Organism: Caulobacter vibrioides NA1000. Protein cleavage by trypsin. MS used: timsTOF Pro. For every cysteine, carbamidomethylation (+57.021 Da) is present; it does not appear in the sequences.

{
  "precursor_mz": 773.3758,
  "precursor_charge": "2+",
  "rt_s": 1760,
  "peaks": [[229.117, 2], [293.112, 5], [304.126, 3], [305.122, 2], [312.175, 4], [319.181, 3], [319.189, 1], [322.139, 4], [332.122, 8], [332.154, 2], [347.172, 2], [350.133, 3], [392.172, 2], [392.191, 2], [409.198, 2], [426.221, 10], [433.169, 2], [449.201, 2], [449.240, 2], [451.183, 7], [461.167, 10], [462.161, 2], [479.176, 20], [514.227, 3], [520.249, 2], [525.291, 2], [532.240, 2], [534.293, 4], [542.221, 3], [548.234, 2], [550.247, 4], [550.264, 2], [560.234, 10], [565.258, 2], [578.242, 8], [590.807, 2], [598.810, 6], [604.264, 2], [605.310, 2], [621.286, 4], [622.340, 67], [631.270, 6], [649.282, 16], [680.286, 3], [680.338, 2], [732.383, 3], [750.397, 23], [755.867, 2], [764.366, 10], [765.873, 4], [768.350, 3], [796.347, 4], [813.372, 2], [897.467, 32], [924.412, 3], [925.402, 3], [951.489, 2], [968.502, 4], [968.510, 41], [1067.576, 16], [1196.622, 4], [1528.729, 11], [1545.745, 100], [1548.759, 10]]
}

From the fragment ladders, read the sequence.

Precursor at m/z 773.3758 and 2+, hence neutral mass 1544.737 Da.

y ladder as read from the C-terminus, with water plus a proton (19.018) as the base:
y2 312.175: +293.157 = possibly H + R
y3 426.221: +114.046 = N
y4 525.291: +99.070 = V
y5 622.340: +97.049 = P
y6 750.397: +128.057 = Q
y7 897.467: +147.070 = F
y8 968.510: +71.043 = A
y9 1067.576: +99.066 = V
y10 1196.622: +129.046 = E
Going from the last y ion to the whole peptide (MH+): 349.12 = an open gap

b series, N-terminal residue first, counted from a proton (1.007):
b 350.133: +349.126 = possibly W + Y
b 479.176: +129.043 = E
b 578.242: +99.066 = V
b 649.282: +71.040 = A
b 796.347: +147.065 = F
b 924.412: +128.065 = Q

What the steps support is {349.126}EVAFQPVN{293.157}; they leave the rest open.

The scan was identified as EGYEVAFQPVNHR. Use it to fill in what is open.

- EGY: calculated 349.127, observed 349.126
- HR: calculated 293.160, observed 293.157
Whole peptide: calculated 1544.737 Da, measured 1544.737.

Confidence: firm
Fragment ions: parent (1545.745) | y5 (622.340) | y8 (968.510) | y7 (897.467) | y6 (750.397) | b4 (479.176) | y9 (1067.576) | b6 (649.282) | b5-18 (560.234) | b4-18 (461.167) | parent-18^2 (764.366) | y3 (426.221) | b3-18 (332.122) | b5 (578.242) | a4 (451.183) | y10^2 (598.810) | b6-18 (631.270) | internal-YE (293.112) | b7 (796.347) | y10 (1196.622) | a6 (621.286) | y9^2 (534.293) | y2 (312.175) | a5 (550.247) | a3 (322.139) | a7 (768.350) | b3 (350.133) | b8 (924.412) | internal-GYEV (449.201) | y4 (525.291) | internal-AFQ (347.172) | y3-17 (409.198) | internal-EV (229.117) | y5-17 (605.310) | y7^2 (449.240) | y11^2 (680.338) | y8-17 (951.489)